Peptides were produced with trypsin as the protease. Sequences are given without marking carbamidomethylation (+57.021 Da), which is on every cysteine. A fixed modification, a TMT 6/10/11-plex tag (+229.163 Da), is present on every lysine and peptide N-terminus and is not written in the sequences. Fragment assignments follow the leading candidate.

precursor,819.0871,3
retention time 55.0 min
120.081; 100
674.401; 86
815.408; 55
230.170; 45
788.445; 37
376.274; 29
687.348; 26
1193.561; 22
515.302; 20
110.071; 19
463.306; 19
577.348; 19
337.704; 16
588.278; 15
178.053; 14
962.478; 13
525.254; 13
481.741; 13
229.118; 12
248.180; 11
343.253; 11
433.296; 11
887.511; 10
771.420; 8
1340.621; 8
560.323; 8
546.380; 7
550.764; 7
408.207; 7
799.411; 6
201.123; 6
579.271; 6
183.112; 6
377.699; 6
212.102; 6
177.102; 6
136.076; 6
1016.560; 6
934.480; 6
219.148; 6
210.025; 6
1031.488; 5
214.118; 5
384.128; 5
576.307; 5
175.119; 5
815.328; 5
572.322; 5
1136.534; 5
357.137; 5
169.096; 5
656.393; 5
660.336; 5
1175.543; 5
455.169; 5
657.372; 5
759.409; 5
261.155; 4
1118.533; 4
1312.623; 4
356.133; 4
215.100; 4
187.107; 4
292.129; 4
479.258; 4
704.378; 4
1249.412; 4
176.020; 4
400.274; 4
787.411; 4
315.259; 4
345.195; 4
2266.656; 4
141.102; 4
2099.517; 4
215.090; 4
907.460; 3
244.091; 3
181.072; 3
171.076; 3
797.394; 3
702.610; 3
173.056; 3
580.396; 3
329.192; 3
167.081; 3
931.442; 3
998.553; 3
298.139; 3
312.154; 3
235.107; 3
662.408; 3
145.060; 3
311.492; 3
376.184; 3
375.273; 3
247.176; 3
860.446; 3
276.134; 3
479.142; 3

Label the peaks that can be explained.
120.081 imm(F); 145.060 SG internal; 173.056 GD internal; 201.123 VE-CO internal; 212.102 NP internal; 214.118 VN internal; 229.118 VE internal; 230.170 intact tag; 235.107 FS internal; 244.091 DQ internal; 276.134 QF internal; 292.129 SGF internal; 315.259 a1; 329.192 y4-NH3 2+; 337.704 y4 2+; 343.253 b1; 376.184 FVE internal; 376.274 y1; 400.274 b2; 463.306 y2; 515.302 b3; 560.323 y3-NH3; 572.322 b4; 577.348 y3; 656.393 y4-H2O; 657.372 y4-NH3; 674.401 y4; 687.348 b5; 771.420 y5-NH3; 787.411 a6; 788.445 y5; 797.394 b6-H2O; 815.408 b6; 887.511 y6; 934.480 a7; 962.478 b7; 1016.560 y7; 1031.488 b8-H2O; 1118.533 b9-H2O; 1136.534 b9; 1175.543 b10-H2O; 1193.561 b10; 1340.621 b11

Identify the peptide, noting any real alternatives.
IGDGDQFSSGFVEVNPNSK [high, 99%]

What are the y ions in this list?
y1, y2, y3, y4, y5, y6 and y7.

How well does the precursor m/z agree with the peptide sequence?
We calculate m/z 819.0884, so the error is -1.5 ppm.

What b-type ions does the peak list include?
b1, b2, b3, b4, b5, b6, b7, b9, b10 and b11.